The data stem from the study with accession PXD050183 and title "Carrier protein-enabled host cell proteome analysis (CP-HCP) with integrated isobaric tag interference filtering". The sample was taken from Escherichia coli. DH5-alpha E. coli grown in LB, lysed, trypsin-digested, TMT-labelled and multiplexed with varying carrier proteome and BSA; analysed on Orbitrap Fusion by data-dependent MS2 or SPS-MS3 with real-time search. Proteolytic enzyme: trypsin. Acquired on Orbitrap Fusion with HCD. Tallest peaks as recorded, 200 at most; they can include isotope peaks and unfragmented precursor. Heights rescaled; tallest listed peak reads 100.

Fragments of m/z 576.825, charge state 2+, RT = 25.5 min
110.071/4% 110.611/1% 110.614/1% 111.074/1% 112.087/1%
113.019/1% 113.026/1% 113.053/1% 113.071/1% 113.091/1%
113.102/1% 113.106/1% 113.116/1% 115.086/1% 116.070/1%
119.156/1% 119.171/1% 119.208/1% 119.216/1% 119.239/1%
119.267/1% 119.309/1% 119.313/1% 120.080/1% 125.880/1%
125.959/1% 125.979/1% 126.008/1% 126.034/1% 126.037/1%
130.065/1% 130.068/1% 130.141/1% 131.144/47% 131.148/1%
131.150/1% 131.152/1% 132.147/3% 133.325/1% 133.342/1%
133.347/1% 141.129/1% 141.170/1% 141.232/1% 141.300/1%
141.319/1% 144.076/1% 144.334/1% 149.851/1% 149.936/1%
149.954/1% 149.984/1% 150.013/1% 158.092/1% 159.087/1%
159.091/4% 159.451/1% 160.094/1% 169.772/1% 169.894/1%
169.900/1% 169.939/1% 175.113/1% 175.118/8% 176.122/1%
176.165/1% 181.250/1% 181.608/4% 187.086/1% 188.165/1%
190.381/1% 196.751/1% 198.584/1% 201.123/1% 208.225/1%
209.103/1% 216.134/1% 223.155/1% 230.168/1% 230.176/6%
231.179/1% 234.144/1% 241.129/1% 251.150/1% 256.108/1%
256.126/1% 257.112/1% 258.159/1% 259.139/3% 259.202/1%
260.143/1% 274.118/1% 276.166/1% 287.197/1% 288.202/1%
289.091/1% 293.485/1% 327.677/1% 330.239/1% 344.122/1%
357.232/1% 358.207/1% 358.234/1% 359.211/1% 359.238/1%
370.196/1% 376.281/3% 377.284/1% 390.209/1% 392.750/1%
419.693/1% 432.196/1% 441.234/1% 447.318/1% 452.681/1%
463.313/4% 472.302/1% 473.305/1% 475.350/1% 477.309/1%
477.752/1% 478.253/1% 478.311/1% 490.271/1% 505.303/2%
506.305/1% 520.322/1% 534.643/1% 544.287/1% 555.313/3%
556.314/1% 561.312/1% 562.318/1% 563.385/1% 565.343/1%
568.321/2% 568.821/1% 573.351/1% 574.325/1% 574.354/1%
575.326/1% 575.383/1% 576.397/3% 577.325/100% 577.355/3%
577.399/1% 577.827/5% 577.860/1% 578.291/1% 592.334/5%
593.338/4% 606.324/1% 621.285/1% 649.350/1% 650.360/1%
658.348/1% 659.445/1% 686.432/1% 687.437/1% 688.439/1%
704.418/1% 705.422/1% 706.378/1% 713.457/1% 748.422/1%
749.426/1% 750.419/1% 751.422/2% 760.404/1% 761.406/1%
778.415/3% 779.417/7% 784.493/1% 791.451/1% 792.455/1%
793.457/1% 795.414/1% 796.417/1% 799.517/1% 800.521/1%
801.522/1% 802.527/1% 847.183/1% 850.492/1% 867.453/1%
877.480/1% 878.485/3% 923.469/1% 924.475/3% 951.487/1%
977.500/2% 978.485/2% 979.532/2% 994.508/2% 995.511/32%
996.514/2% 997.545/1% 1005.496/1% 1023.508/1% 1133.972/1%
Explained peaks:
ion	m/z
imm. R-NH3	112.087
imm. F	120.080
tag reporter	130.141
tag reporter	131.144
tag reporter	131.148
tag reporter	131.150
y1-NH3	158.092
imm. W	159.091
imm. W 13C	160.094
y1	175.118
y1 13C	176.122
y2-H2O	258.159
y2-NH3	259.139
a1	259.202
y2-NH3 13C	260.143
y2	276.166
b1	287.197
b1 13C	288.202
a2	330.239
y3-H2O	357.232
y3-NH3	358.207
b2	358.234
a3	477.309
b3	505.303
y4-NH3	544.287
y4	561.312
precursor-NH3^2	568.321
precursor-NH3^2 13C	568.821
b4-H2O	574.325
b4	592.334
a5	750.419
b5-H2O	760.404
b5	778.415
y6	795.414
b6	877.480
Putative peptide: (tmt)-GAFSWVTR
Reliability: near certain, 99%
Calculated mass: 1151.6290 Da; Matched intensity: 25%; Cleavages seen: 7 of 7; From protein: 2,4-dienoyl-CoA reductase [(2E)-enoyl-CoA-producing] (fadH, P42593); Protein positions: 267-274; Organism: Escherichia coli; Measured neutral mass: 1151.635 Da